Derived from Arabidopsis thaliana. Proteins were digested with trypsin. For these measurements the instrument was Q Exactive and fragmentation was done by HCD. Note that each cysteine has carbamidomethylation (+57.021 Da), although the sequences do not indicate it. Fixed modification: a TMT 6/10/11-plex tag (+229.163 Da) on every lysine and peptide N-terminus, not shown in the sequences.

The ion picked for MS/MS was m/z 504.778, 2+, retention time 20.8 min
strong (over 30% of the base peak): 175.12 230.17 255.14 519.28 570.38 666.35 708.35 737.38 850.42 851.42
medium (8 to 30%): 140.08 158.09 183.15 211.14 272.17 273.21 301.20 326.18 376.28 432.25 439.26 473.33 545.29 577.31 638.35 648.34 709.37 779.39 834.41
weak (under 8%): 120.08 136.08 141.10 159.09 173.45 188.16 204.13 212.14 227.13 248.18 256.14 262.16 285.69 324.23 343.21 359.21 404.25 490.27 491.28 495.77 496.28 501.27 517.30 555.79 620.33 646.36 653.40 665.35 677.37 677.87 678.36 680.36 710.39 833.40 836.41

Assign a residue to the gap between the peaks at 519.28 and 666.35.
Difference 147.07, in line with phenylalanine (F) (residue mass 147.07).

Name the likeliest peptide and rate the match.
AMSFAPR 99%

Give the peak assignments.
175.12: y(1), 272.17: y(2), 343.21: y(3), 490.27: y(4), 577.31: y(5), 708.35: y(6), 301.20: b(1), 432.25: b(2), 519.28: b(3), 666.35: b(4), 737.38: b(5), 158.09: y(1)-NH3, 255.14: y(2)-NH3, 326.18: y(3)-NH3, 501.27: b(3)-H2O, 648.34: b(4)-H2O, 273.21: a(1), 404.25: a(2), 491.28: a(3), 638.35: a(4), 495.77: prec-H2O(2+), 120.08: imm. F, 230.17: cleaved tag